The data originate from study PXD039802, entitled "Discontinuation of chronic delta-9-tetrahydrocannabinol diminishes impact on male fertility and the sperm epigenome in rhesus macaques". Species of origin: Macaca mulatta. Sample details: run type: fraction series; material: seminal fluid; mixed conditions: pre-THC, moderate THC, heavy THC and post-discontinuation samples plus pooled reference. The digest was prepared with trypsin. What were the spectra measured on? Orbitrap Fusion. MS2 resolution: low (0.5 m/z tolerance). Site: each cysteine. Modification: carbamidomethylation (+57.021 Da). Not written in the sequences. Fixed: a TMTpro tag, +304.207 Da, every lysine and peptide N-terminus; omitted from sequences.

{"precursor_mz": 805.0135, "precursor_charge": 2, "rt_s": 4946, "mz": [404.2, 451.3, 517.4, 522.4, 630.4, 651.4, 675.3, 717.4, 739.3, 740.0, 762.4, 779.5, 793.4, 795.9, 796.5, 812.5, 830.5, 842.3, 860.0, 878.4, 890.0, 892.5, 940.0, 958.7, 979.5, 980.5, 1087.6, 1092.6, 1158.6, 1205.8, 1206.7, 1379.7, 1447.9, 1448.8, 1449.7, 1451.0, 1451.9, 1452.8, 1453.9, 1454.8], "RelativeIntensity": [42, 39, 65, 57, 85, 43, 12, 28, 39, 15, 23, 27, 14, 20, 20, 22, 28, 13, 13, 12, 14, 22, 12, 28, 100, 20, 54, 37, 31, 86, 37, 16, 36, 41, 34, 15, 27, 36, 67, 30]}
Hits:
- VLISLQEAK: 0.99
PTMs: only the fixed ones; Calculated mass: 1608.0107 Da; Share of listed intensity explained: 66%; Bond coverage: 8 of 8; Observed mass: 1608.012 Da; Termini: one end was not made by the enzyme
Assigned peaks: 404.2 -> b1, 451.3 -> y1, 517.4 -> b2, 522.4 -> y2, 630.4 -> b3, 651.4 -> y3, 717.4 -> b4, 762.4 -> y4-NH3, 779.5 -> y4, 795.9 -> parent-H2O^2, 812.5 -> b5-H2O, 830.5 -> b5, 892.5 -> y5, 958.7 -> b6, 979.5 -> y6, 980.5 -> y6 M+1, 1087.6 -> b7, 1092.6 -> y7, 1158.6 -> b8, 1205.8 -> y8, 1206.7 -> y8 M+1